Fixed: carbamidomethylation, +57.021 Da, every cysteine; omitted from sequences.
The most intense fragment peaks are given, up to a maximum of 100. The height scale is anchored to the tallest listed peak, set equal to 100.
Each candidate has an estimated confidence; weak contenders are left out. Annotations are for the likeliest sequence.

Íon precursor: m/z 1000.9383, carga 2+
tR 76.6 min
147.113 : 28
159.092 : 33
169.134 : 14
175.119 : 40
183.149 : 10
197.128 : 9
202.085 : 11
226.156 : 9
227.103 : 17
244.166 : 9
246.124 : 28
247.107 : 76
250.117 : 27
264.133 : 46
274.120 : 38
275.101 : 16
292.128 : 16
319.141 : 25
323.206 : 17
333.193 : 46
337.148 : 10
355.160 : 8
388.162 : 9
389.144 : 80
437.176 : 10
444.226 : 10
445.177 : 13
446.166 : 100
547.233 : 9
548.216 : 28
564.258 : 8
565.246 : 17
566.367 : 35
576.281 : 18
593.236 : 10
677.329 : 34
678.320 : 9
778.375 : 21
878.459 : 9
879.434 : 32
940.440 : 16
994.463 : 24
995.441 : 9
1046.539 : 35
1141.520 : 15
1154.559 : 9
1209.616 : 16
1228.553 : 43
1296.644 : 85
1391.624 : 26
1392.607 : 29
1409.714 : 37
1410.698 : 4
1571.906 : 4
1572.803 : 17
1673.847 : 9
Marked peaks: 446.166 -> b4-NH3; 389.144 -> b3-NH3; 333.193 -> y2; 264.133 -> a2; 1228.553 -> y10; 274.120 -> b2-H2O; 677.329 -> y5; 159.092 -> immonium W; 879.434 -> y7; 147.113 -> y1; 1391.624 -> y11; 319.141 -> int(NGF); 994.463 -> y8; 778.375 -> y6; 576.281 -> y4; 275.101 -> b2-NH3; 292.128 -> b2; 1141.520 -> y9; 444.226 -> y3-H2O; 593.236 -> b5-NH3; 388.162 -> b3-H2O
Ranking: {"QYNGFYSFDTTTNEWK": 0.99}
Modified residues: none
Elemental formula: C92H121N21O30
Monoisotopic mass: 1999.8588 Da
Error: +1.6 ppm
Explained intensity: 49%
Bond coverage: 11 of 15
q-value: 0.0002
Measured neutral mass: 1999.862 Da
Residues whose order the peaks leave open: Q1-Y2, N3-F5, N13-E14

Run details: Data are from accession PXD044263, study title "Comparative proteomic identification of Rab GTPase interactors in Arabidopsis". Organism(s): Arabidopsis thaliana. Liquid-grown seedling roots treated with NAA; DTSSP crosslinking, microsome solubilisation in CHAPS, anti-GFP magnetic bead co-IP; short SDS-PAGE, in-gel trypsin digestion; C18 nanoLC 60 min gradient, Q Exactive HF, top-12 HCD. Conditions of this sample: strain: Col-0; material: roots; treatment: naphthyl acetic acid; dose: 5 µM; time: 3 days after treatment (17 days growth); medium: 0.3x Murashige and Skoog, 1% sucrose, liquid; extract: anti-GFP co-immunoprecipitation of crosslinked microsomes. The peptides come from proteins digested with trypsin.